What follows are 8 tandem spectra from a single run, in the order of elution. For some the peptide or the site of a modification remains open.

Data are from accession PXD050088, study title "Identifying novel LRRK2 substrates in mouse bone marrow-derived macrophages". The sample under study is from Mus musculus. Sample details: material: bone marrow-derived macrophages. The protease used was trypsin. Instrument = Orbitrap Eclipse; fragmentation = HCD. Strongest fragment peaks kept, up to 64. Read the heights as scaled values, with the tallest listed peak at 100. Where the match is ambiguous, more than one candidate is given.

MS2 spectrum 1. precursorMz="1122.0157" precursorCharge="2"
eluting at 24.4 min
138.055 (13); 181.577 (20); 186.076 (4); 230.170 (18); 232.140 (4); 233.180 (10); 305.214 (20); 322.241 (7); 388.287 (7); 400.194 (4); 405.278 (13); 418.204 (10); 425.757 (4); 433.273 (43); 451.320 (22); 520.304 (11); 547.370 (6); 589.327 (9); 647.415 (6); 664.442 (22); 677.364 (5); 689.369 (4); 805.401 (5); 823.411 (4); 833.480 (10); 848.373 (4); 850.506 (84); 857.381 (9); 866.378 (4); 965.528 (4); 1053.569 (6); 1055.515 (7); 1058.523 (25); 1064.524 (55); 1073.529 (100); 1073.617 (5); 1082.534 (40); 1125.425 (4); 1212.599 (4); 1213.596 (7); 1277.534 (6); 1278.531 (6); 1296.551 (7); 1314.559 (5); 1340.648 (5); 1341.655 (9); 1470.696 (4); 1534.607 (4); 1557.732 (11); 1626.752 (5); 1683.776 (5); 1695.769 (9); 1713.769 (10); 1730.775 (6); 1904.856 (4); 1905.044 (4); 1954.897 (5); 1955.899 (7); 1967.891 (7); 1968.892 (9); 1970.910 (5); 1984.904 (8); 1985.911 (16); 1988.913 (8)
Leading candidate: [+304.2071]-QSS[+79.9663]SEQC[+57.0215]SDGEGRK[+304.2071]
How sure: likely, 70%
Also possible: [+304.2071]-QSSS[+79.9663]EQC[+57.0215]SDGEGRK[+304.2071] (long shot, 25%)
Identified fragments (best match): 305.21 [whole tag] | 400.19 [int. GEGR] | 405.28 [a1] | 433.27 [b1] | 451.32 [y1] | 520.30 [b2] | 589.33 [b3-H3PO4] | 647.42 [y3-NH3] | 664.44 [y3] | 805.40 [b5-H3PO4] | 833.48 [y5-NH3] | 850.51 [y5] | 965.53 [y6] | 1212.60 [y8] | 1340.65 [y9]

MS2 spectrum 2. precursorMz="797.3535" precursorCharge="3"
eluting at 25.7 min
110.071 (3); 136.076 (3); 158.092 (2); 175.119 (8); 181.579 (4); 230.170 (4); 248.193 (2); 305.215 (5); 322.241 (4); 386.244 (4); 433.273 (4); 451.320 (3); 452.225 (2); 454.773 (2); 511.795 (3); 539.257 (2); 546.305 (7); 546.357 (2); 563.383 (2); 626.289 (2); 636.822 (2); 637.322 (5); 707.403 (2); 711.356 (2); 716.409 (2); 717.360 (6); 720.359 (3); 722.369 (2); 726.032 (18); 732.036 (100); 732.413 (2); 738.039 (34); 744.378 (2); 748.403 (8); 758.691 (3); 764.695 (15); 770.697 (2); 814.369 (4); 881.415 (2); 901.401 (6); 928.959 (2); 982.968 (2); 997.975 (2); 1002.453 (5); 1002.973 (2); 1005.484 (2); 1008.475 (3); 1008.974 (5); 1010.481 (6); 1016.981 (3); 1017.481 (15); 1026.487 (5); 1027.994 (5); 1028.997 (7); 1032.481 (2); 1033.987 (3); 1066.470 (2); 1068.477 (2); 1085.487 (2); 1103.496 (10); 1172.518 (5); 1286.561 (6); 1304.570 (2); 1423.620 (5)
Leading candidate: [+304.2071]-QIS[+79.9663]RHNS[+79.9663]TTSSTSSGGYR
How sure: very likely, 85%
Also possible: [+304.2071]-QIS[+79.9663]RHNST[+79.9663]TSSTSSGGYR (long shot, 15%)
Backbone bonds with an ion: 10 of 17
Identified fragments (best match): 110.07 [immonium H] | 136.08 [immonium Y] | 158.09 [y1-NH3] | 175.12 [y1] | 305.22 [whole tag] | 386.24 [b4-H3PO4++] | 433.27 [b1] | 452.23 [y4] | 454.77 [b5-H3PO4++] | 511.80 [b6-H3PO4++] | 539.26 [y5] | 546.36 [b2] | 626.29 [y6] | 764.70 [precursor-H3PO4+++] | 814.37 [y8] | 901.40 [y9] | 1002.45 [y10] | 1085.49 [y11-H2O] | 1103.50 [y11] | 1172.52 [y12-H3PO4] | 1286.56 [y13-H3PO4] | 1423.62 [y14-H3PO4]

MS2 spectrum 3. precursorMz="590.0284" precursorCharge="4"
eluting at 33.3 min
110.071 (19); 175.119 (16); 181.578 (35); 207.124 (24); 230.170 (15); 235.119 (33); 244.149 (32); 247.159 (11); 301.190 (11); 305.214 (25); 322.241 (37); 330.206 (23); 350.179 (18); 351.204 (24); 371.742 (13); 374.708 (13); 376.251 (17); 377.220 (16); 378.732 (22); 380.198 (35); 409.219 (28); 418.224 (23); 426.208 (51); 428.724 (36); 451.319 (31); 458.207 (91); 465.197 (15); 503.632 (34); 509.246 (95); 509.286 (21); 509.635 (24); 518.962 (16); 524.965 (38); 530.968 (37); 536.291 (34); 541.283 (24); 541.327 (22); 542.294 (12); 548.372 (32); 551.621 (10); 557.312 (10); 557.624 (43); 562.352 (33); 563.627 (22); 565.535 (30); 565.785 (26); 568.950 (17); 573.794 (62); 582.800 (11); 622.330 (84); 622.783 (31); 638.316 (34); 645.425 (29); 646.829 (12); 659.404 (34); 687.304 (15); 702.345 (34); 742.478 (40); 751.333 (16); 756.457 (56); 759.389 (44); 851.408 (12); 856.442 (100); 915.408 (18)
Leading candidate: [+304.2071]-GRNS[+79.9663]ATSADEQPHIGNYR
How sure: very likely, 85%
Also possible: none
Backbone bonds with an ion: 7 of 17
Identified fragments: 110.07 [immonium H] | 175.12 [y1] | 305.21 [whole tag] | 351.20 [b4-H3PO4++] | 380.20 [y6++] | 428.72 [y7++] | 509.25 [y4] | 565.54 [precursor-H3PO4++++] | 565.79 [precursor-H3PO4++++ iso1] | 573.79 [b9-H3PO4++] | 622.33 [y5] | 622.78 [b9++] | 638.32 [b10-H3PO4++] | 687.30 [b10++] | 702.35 [b11-H3PO4++] | 751.33 [b11++] | 759.39 [y6] | 856.44 [y7]

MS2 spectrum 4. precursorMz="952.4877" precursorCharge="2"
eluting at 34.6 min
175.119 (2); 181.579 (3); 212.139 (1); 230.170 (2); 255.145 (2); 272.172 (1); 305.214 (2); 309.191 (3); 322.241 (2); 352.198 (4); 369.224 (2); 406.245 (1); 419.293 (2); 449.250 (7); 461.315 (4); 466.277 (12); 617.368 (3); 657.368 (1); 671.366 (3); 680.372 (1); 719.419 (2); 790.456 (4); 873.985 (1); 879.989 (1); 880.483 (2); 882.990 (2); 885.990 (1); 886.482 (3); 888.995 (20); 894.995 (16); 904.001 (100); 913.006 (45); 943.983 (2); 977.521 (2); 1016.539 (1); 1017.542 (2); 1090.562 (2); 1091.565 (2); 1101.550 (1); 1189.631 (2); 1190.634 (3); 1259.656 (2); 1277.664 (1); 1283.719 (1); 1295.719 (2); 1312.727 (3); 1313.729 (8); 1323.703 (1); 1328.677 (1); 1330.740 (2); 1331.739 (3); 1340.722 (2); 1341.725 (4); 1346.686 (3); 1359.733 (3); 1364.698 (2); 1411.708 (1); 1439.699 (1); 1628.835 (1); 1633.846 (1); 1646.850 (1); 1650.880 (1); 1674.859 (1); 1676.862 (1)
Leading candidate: [+304.2071]-RSS[+79.9663]VNGEAGPVPPPR
How sure: toss-up, 55%
Also possible: [+304.2071]-RS[+79.9663]SVNGEAGPVPPPR (toss-up, 45%)
Identified fragments (best match): 175.12 [y1] | 255.15 [y2-NH3] | 272.17 [y2] | 305.21 [whole tag] | 352.20 [y3-NH3] | 369.22 [y3] | 449.25 [y4-NH3] | 461.32 [b1] | 466.28 [y4] | 617.37 [b3-H3PO4] | 719.42 [y7] | 790.46 [y8] | 943.98 [precursor-NH3++] | 1016.54 [b7-H3PO4] | 1090.56 [y11] | 1091.57 [y11 iso1] | 1189.63 [y12] | 1340.72 [b11-H3PO4]

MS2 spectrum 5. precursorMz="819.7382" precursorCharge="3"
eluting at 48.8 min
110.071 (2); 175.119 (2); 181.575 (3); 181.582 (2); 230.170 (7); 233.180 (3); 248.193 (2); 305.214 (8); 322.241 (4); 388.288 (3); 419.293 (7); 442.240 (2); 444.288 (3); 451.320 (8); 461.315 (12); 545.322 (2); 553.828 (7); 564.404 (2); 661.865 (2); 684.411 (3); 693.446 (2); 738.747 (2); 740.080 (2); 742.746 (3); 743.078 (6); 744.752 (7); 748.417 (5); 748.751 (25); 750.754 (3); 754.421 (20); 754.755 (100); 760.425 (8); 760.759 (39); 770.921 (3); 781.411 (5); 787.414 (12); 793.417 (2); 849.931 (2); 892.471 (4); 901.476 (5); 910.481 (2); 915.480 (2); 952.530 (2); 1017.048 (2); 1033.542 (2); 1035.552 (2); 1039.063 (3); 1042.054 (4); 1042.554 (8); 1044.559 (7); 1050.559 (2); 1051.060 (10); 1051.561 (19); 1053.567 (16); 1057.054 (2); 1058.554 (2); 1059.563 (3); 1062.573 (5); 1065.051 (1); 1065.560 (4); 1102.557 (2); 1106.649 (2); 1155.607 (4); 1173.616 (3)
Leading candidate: [+304.2071]-RPGS[+79.9663]VSS[+79.9663]TDQERELK[+304.2071]
How sure: long shot, 35%
Also possible: [+304.2071]-RPGS[+79.9663]VS[+79.9663]STDQERELK[+304.2071] (long shot, 35%); [+304.2071]-RPGSVS[+79.9663]S[+79.9663]TDQERELK[+304.2071] (long shot, 15%)
Identified fragments (best match): 305.21 [whole tag] | 451.32 [y1] | 461.32 [b1] | 553.83 [y6++] | 564.40 [y2] | 661.87 [y8++] | 684.41 [b4-H3PO4] | 693.45 [y3] | 1106.65 [y6]

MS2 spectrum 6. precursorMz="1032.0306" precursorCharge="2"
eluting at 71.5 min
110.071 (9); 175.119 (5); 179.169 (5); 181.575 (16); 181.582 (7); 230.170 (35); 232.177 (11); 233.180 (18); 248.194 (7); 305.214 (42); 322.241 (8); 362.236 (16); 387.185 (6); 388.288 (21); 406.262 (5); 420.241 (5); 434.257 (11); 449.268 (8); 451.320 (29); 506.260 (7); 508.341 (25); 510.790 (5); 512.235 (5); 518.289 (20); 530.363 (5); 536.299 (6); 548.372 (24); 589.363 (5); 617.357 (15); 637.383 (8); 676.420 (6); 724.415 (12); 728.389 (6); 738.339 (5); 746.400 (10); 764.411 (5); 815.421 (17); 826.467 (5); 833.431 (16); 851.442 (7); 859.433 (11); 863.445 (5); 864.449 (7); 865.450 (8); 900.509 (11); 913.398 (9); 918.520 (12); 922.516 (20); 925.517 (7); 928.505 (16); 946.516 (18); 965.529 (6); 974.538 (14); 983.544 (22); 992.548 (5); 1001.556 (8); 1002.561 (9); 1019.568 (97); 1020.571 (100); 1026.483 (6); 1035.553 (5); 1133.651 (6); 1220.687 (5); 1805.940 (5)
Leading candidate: [+304.2071]-GSSVES[+79.9663]LPPTSEGK[+304.2071]
How sure: likely, 70%
Also possible: [+304.2071]-GSS[+79.9663]VESLPPTSEGK[+304.2071] (long shot, 30%)
Identified fragments (best match): 305.21 [whole tag] | 362.24 [b1] | 449.27 [b2] | 451.32 [y1] | 508.34 [y2] | 512.24 [int. PPTSE] | 518.29 [b3-H2O] | 536.30 [b3] | 617.36 [b4-H2O] | 637.38 [y3] | 724.42 [y4] | 746.40 [b5-H2O] | 764.41 [b5] | 833.43 [b6-H3PO4] | 913.40 [b6-H2O] | 922.52 [y6] | 946.52 [b7-H3PO4] | 1001.56 [y7-H2O] | 1002.56 [y7-H2O iso1] | 1019.57 [y7] | 1020.57 [y7 iso1] | 1026.48 [b7-H2O]

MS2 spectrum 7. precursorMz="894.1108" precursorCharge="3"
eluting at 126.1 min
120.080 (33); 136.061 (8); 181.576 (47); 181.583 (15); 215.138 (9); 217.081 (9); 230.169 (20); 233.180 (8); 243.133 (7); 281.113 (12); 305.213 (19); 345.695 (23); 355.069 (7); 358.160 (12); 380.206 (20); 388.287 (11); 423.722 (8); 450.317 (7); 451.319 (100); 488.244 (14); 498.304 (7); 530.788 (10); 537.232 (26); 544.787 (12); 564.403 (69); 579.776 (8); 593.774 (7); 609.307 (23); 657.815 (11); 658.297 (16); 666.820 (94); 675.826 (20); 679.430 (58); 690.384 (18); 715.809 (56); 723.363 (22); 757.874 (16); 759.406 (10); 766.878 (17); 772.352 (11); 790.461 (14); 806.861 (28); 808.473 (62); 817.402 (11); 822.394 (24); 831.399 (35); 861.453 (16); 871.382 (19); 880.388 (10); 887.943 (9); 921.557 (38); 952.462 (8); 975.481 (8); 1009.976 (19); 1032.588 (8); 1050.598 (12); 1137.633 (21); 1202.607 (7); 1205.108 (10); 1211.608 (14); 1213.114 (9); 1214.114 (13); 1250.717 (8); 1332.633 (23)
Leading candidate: [+304.2071]-RNDS[+79.9663]SELEDLSELEDLK[+304.2071]
How sure: near certain, 98%
Also possible: none
Backbone bonds with an ion: 12 of 16
Identified fragments: 215.14 [int. EL-CO] | 217.08 [int. SE] | 243.13 [int. EL] | 305.21 [whole tag] | 345.70 [b3++] | 358.16 [int. LED] | 380.21 [b4-H3PO4++] | 423.72 [b5-H3PO4++] | 451.32 [y1] | 488.24 [b6-H3PO4++] | 537.23 [b6++] | 544.79 [b7-H3PO4++] | 564.40 [y2] | 593.77 [b7++] | 609.31 [b8-H3PO4++] | 658.30 [b8++] | 666.82 [b9-H3PO4++] | 679.43 [y3] | 690.38 [b3] | 715.81 [b9++] | 723.36 [b10-H3PO4++] | 759.41 [b4-H3PO4] | 766.88 [b11-H3PO4++] | 772.35 [b10++] | 790.46 [y4-H2O] | 806.86 [b11-H2O++] | 808.47 [y4] | 831.40 [b12-H3PO4++] | 861.45 [precursor-H3PO4+++] | 871.38 [b12-H2O++] | 880.39 [b12++] | 887.94 [b13-H3PO4++] | 921.56 [y5] | 952.46 [b14-H3PO4++] | 975.48 [b6-H3PO4] | 1009.98 [b15-H3PO4++] | 1032.59 [y6-H2O] | 1050.60 [y6] | 1137.63 [y7] | 1250.72 [y8] | 1332.63 [b9-H3PO4]

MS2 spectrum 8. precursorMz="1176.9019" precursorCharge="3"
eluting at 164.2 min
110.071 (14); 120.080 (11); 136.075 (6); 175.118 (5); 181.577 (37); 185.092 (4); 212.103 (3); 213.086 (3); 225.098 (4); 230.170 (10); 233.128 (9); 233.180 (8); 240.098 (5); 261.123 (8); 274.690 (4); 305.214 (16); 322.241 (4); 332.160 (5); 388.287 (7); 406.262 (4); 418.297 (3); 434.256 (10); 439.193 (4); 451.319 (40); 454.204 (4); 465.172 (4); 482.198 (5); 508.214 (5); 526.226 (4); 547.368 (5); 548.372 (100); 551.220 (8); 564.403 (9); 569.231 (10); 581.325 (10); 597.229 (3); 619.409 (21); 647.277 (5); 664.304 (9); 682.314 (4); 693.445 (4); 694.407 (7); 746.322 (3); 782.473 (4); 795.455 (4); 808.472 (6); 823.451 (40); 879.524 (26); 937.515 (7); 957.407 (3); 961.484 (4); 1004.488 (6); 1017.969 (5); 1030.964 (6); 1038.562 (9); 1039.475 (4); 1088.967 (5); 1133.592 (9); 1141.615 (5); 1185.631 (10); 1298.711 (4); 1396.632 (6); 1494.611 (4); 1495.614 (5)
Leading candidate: [+304.2071]-EFLEPDS[+79.9663]WETLDQQQLFTEDELK[+304.2071]
How sure: very likely, 85%
Also possible: [+304.2071]-EFLEPDSWET[+79.9663]LDQQQLFTEDELK[+304.2071] (long shot, 15%)
Backbone bonds with an ion: 12 of 22
Identified fragments (best match): 120.08 [immonium F] | 305.21 [whole tag] | 406.26 [a1] | 434.26 [b1] | 451.32 [y1] | 564.40 [y2] | 581.33 [b2] | 693.45 [y3] | 694.41 [b3] | 795.46 [a4] | 808.47 [y4] | 823.45 [b4] | 937.52 [y5] | 1038.56 [y6] | 1185.63 [y7] | 1298.71 [y8]